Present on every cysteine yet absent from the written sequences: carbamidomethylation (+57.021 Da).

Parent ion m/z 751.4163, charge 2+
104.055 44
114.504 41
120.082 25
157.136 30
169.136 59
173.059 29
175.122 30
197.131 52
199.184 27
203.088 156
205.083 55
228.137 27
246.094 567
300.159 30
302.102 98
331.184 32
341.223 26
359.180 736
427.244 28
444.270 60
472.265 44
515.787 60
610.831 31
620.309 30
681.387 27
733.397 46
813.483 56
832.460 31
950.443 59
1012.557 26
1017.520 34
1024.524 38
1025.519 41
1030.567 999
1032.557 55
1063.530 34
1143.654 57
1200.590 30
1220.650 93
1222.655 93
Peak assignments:
- y1+, 175.12
- y5+, 620.31
- y6+, 733.40
- y7+, 832.46
- y9+, 1030.57
- y9++, 515.79
- y10+, 1143.65
- b2+, 246.09
- b3+, 359.18
- b4+, 472.27
- y9-H2O+, 1012.56
- a3+, 331.18
- a4+, 444.27
- internal-NL, 228.14
- internal-NLI, 341.22
- imm. M, 104.06
Best hit: MNLIPTVIEQTSR
Conf.: confident, 99%
Molecular formula: C64H112N18O21S
Bonds covered: 7 of 12
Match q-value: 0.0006

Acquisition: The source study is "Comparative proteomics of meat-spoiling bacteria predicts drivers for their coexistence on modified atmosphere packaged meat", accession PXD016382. The sample: material: bacterial cells; medium: meat simulation medium; time: exponential growth phase. Digestion: trypsin. Acquisition details: instrument Q Exactive HF-X, fragmentation HCD.